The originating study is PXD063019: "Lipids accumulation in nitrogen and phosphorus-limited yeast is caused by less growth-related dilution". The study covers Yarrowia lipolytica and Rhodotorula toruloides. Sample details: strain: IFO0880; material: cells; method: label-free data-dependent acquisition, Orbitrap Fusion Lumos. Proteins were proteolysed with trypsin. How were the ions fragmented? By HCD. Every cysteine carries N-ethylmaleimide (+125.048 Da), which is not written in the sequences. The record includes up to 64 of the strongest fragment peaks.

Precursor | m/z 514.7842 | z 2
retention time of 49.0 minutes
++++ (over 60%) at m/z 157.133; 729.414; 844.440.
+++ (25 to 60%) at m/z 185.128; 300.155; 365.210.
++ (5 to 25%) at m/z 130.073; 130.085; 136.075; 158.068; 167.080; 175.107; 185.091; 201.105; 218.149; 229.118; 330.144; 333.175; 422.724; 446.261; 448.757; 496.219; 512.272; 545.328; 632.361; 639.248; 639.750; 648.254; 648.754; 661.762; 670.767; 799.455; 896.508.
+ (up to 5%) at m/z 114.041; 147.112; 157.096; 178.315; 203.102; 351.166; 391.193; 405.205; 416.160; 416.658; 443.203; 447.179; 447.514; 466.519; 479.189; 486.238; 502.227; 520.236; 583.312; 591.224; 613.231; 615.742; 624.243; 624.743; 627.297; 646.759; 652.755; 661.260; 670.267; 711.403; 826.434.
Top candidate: ALDPSVLDAK [secure, 99%]
Molecular formula: C45H77N11O16
Theoretical neutral mass: 1027.5550 Da
Precursor error: -1.1 ppm
Explained intensity: 64%
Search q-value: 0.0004
Observed mass: 1027.554 Da
Residues whose order the peaks leave open: A1-L2
Peak labels: 130.09 (y(1)-NH3), 147.11 (y(1)), 157.10 (internal PS-CO), 157.13 (a(2)), 167.08 (internal PS-H2O), 185.09 (internal PS), 185.13 (b(2)), 218.15 (y(2)), 229.12 (internal LD), 300.16 (b(3)), 333.18 (y(3)), 365.21 (y(7)²⁺), 422.72 (y(8)²⁺), 446.26 (y(4)), 512.27 (internal PSVLD), 545.33 (y(5)), 583.31 (b(6)), 632.36 (y(6)), 711.40 (y(7)-H2O), 729.41 (y(7)), 826.43 (y(8)-H2O), 844.44 (y(8))